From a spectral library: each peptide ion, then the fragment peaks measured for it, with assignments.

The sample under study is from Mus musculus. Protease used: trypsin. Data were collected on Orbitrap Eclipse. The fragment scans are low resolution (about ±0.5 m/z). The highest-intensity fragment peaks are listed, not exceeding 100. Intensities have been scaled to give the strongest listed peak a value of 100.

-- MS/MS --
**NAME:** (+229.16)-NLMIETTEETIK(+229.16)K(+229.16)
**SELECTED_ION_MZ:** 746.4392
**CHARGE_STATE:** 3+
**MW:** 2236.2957
ProductMz       Relative (%)    Ion
-----------------------------------------------
1041.3          100
1042.3          100
230.2           79
344.3           51              b1
588.4           38              b3
457.3           30              b2
1033.3          29
474.4           26              y4^2
733.5           23              y2
701.5           22              b4
740.7           22              precursor-H2O^3
376.3           22              y1
891.5           20              y11^2
704.4           16              y8^2
948.5           16
931.6           15              b6 or b12^2
429.3           15              a2
830.5           15              b5
1032.5          14              b7
732.2           14
231.2           14
947.6           12              y4 or y12^2
345.2           12
367.4           12              y2^2
589.5           11              b3 13C
825.6           11              y10^2
423.8           11              y3^2
458.2           11              b2 13C
529.7           11
501.5           10
579.4           10
702.4           10              b4 13C
831.4           10              b5 13C
1077.7          9
914.5           9               b6-NH3
682.6           9
1004.6          9
377.3           9
768.8           9               y9^2
217.2           9
587.4           9
1076.7          8               y5
576.2           8
792.5           8
932.5           8
316.3           8               a1
538.7           8
1043.3          7
1382.9          7
922.7           7
769.4           7
1019.3          7
687.7           7
1187.8          7
498.8           7
247.1           7
965.7           7
248.3           7
578.3           7
1381.9          7
430.3           6
1252.8          6
613.8           6
903.6           6
1162.6          6
1380.5          6
1393.1          6
674.3           6
1290.7          6               b9
846.6           5               y3
1161.6          5               b8
228.1           5
882.2           5
812.4           5
654.3           5
1206.6          5
303.4           5
823.7           5
1391.6          4
245.2           4
1306.7          4
302.4           4
1365.7          4
232.2           4
1336.6          3
1151.8          3
1263.6          3
249.4           3
1205.6          3
1143.6          3
1144.7          3
1235.7          3
1106.6          3
1254.1          2
229.1           2
219.0           2
243.2           1
Reliability: 99%